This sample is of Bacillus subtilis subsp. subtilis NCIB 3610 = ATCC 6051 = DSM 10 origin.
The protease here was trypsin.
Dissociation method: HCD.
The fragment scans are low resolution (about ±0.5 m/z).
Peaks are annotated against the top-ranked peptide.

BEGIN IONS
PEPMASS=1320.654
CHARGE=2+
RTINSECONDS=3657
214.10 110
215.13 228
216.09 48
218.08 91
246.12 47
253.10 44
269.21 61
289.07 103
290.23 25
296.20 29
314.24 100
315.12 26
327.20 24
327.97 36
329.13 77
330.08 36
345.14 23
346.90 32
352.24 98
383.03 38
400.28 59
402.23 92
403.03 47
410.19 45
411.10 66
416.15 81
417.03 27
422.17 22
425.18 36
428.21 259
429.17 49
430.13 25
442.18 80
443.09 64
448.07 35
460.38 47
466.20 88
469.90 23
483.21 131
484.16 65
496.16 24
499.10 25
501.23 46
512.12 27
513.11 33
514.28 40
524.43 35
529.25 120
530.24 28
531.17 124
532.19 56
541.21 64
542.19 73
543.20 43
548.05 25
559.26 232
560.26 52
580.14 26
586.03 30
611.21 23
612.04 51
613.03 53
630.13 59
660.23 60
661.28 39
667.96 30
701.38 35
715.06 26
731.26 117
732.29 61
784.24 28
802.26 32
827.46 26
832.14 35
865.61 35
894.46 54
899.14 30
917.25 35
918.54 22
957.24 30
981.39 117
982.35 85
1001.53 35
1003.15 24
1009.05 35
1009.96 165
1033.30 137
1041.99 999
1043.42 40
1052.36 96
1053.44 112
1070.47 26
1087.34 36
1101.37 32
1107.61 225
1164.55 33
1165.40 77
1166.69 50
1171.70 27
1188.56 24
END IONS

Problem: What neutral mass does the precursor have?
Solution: By the relation M = (m/z − 1.00728) × 2, M is 2639.293 Da.

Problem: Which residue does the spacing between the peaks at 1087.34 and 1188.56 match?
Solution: The two peaks differ by 101.22; this matches threonine (T), residue mass 101.05.

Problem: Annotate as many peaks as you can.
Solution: 218.08 (y2 +AK); 289.07 (y3 +A); 402.23 (y4 +L); 660.23 (y6 +EE); 731.26 (y7 +A); 894.46 (y8 +Y); 981.39 (y9 +S); 1052.36 (y10 +A); 1165.40 (y11 +L); 1041.99 (y20++); 215.13 (b2 +TL); 314.24 (b3 +V); 428.21 (b4 +N); 559.26 (b5 +M); 827.46 (b8 +PGN); 1087.34 (b10 +M[+15.9949]L); 1188.56 (b11 +T); 296.20 (b3-H2O); 410.19 (b4-H2O); 411.10 (b4-NH3); 541.21 (b5-H2O); 542.19 (b5-NH3); 1070.47 (b10-NH3); 531.17 (y5 or a5); 429.17 (b4 iso1); 560.26 (b5 iso1); 732.29 (y7 iso1); 982.35 (y9 iso1)

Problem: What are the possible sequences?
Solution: TLVNMPGNM[+15.9949]LTATDLASYAEELAAK
Certainty: 99%
Other possibilities: none found

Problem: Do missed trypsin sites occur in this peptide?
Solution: None present.

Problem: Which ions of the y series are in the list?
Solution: y2, y3, y4, y6, y7, y8, y9, y10, y11 and y20.